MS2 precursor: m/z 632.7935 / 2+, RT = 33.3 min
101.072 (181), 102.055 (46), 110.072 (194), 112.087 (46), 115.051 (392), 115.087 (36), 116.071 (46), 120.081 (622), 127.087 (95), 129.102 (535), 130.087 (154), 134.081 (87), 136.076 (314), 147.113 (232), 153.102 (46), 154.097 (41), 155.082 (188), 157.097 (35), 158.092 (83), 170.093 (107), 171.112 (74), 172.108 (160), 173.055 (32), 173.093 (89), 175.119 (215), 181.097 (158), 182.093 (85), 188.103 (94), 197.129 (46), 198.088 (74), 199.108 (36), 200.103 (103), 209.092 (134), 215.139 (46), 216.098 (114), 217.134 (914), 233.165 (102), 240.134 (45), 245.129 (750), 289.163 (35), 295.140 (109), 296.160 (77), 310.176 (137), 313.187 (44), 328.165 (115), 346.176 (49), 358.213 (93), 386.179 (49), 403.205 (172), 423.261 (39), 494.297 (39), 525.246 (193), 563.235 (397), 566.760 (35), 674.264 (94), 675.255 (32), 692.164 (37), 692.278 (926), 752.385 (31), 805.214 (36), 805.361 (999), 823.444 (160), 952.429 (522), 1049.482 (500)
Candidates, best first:
#1 [+43.0058]-ATPFIEC[+57.0215]NGGR [firm]
Mods: carbamylation on the N-terminus and carbamidomethylation on C7
Molecular formula: C52H81N17O18S
Intensity explained: 68%
Cleavages seen: 9 of 10
Protein match: Collagen alpha-2(IV) chain (COL4A2, P08572)
Residues: 1652-1662
Order not fixed by the main ion series: none
Peak identities: 175.119: y(1) +R, 289.163: y(3) +GG, 403.205: y(4) +N, 563.235: y(5) +C[+57.0215], 692.278: y(6) +E, 805.361: y(7) +I, 952.429: y(8) +F, 1049.482: y(9) +P, 525.246: y(9)++, 115.051: b(1) +[+43.0058]-A, 216.098: b(2) +T, 158.092: y(1)-NH3, 386.179: y(4)-NH3, 674.264: y(6)-H2O, 675.255: y(6)-NH3, 566.760: y(10)-H2O++, 198.088: b(2)-H2O, 295.140: b(3)-H2O, 188.103: a(2), 171.112: int TP-CO, 181.097: int TP-H2O, 199.108: int TP, 217.134: int PF-CO, 245.129: int PF, 328.165: int TPF-H2O, 346.176: int TPF, 358.213: int PFI, 102.055: imm(E), 112.087: imm(R-NH3), 120.081: imm(F)

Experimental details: Organism(s): Homo sapiens. Sample conditions: material: lung tissue; clinical group: lung squamous cell carcinoma tumor; method: label-free LC-MS/MS, Q Exactive, basic reversed-phase fractionation; fraction: bRPLC fraction 07. The peptides result from digestion with trypsin. The experiment used HCD for fragmentation.